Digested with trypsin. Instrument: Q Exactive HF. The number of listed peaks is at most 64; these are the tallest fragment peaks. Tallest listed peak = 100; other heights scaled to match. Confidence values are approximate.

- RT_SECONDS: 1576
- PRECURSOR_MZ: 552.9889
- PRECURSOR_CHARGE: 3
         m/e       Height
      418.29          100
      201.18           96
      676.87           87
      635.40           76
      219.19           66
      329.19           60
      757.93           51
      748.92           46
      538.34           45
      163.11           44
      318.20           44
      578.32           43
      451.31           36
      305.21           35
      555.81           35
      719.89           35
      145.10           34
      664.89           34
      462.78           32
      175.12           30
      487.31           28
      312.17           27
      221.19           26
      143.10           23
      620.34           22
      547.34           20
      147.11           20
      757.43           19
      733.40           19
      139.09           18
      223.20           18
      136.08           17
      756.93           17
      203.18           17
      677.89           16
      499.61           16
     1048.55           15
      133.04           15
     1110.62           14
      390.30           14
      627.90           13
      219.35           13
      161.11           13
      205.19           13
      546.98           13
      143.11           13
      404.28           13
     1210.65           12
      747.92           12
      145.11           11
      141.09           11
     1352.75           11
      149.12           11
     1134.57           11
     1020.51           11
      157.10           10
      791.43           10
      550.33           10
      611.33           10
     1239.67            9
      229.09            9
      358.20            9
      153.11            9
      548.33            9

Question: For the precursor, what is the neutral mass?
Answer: The calculation (m/z − 1.00728) × 3 returns 1655.945 Da.

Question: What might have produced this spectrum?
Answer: [iTRAQ8plex]-LEGEYK[iTRAQ8plex]PGR (prob. 98%)

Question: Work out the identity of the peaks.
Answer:
y1	175.12
y3	329.19
y5 2+	462.78
y7	1110.62
y7 2+	555.81
y8	1239.67
y8 2+	620.34
b1	418.29
b2	547.34
b4	733.40
b6 2+	664.89
y3-NH3	312.17
y8-H2O 2+	611.33
a1	390.30
p-H2O 3+	546.98
imm Y	136.08
cleaved tag	305.21

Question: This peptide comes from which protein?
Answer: Neuroblast differentiation-associated protein AHNAK (C7M84_008334, A0A423T9X4), residues 588 to 596 (other genes whose proteins hold it: 2).